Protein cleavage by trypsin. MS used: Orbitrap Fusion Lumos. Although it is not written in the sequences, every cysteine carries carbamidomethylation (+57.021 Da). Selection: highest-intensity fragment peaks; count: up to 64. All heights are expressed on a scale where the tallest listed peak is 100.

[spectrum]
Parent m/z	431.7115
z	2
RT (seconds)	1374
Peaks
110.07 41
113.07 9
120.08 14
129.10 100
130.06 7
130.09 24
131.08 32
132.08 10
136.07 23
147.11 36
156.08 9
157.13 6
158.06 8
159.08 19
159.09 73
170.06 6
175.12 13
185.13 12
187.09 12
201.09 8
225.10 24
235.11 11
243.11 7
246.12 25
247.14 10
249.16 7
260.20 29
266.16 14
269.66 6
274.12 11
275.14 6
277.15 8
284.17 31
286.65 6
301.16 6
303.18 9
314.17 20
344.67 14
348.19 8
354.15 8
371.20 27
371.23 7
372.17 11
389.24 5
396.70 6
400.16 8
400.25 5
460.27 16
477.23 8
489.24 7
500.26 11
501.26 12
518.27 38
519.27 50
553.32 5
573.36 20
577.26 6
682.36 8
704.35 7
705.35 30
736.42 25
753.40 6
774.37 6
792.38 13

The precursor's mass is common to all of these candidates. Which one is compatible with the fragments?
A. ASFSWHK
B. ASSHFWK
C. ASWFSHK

ASWFSHK, listed as C.

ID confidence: very strong
Fragment assignments: 129.10 (y1-18); 159.09 (imm W); 110.07 (imm H); 518.27 (y4); 147.11 (y1); 131.08 (a2); 284.17 (y2); 371.20 (y3); 130.09 (y1-17); 159.08 (b2); 266.16 (y2-18); 120.08 (imm F); 372.17 (internal FSH); 500.26 (y4-18); 354.15 (internal FSH-18); 704.35 (y5)